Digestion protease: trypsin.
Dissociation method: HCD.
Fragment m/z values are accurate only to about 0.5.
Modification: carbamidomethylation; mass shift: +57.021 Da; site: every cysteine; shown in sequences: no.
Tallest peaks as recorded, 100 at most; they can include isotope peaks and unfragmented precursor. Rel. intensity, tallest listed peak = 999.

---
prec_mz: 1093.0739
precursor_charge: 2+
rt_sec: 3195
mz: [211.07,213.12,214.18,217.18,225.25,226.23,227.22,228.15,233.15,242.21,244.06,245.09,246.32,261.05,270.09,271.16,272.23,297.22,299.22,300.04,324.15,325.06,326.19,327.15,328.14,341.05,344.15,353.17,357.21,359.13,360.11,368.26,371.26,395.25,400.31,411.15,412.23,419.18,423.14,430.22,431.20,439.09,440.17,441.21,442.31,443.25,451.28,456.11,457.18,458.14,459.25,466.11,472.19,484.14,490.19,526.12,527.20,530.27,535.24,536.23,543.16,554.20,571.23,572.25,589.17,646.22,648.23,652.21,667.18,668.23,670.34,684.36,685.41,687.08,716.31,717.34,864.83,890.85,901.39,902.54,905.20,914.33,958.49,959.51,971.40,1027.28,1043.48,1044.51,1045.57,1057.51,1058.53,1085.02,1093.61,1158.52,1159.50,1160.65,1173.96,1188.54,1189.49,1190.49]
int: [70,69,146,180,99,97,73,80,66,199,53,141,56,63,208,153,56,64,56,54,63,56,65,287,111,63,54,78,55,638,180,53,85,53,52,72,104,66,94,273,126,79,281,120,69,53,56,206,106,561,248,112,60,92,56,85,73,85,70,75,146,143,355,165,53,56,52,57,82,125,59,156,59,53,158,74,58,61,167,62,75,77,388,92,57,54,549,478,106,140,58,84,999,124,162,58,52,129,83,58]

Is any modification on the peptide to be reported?
No, there is none to report.

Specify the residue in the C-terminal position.
Arginine, R.

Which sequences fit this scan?
1. MINVLIVEDDPMVGELNKR	99%

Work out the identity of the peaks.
[(359.13, "b3"), (458.14, "b4"), (1043.48, "y9"), (571.23, "b5"), (440.17, "b4-H2O"), (430.22, "a4"), (360.11, "b3 iso1"), (572.25, "b5 iso1"), (716.31, "y6"), (684.36, "b6"), (554.20, "b5-NH3"), (245.09, "b2"), (1158.52, "y10"), (530.27, "y4"), (717.34, "y6 iso1"), (341.05, "b3-H2O"), (685.41, "b6 iso1")]

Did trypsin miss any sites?
Yes, 1; the enzyme did not cut after K18.

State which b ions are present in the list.
b2, b3, b4, b5 and b6.

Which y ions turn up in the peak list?
y4, y6, y9 and y10.